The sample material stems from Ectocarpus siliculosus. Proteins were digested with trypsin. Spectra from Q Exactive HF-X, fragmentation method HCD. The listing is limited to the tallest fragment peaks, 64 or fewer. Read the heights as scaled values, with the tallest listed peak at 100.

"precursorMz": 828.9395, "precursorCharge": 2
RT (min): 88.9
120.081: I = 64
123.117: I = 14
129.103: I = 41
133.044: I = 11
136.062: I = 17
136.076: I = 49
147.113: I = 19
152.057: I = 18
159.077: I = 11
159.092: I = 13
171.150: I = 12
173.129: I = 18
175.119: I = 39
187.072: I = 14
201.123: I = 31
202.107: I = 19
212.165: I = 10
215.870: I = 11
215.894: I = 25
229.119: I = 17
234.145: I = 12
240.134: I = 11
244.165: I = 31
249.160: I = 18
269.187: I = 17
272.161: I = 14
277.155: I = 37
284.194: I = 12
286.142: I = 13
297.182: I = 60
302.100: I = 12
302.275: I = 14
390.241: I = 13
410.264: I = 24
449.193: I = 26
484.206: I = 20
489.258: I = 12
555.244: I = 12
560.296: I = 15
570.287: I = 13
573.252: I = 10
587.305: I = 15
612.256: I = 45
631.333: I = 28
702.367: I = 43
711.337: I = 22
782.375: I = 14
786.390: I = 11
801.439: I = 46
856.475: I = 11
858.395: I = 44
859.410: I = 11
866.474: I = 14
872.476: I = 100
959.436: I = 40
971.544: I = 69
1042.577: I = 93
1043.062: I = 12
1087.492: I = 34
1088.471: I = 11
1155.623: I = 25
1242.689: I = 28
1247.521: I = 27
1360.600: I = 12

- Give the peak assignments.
  175.119 y1 +R, 489.258 y4 +GWA, 560.296 y5 +A, 631.333 y6 +A, 702.367 y7 +A, 801.439 y8 +V, 872.476 y9 +A, 971.544 y10 +V, 1042.577 y11 +A, 1242.689 y13 +SL, 229.119 b2 +LD, 286.142 b3 +G, 484.206 b5-H2O, 201.123 a2, 272.161 internal SLA, 302.100 internal DGE, 159.092 immonium W

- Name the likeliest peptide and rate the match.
  LDGESLAVAVAAAGWAR
How sure: secure, 99%

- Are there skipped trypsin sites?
  No, none.

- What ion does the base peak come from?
  You are looking at y9 at m/z 872.476, which corresponds to the last 9 residues (AVAAAGWAR), charge 1+.

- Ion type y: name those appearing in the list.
  y1, y4, y5, y6, y7, y8, y9, y10, y11 and y13.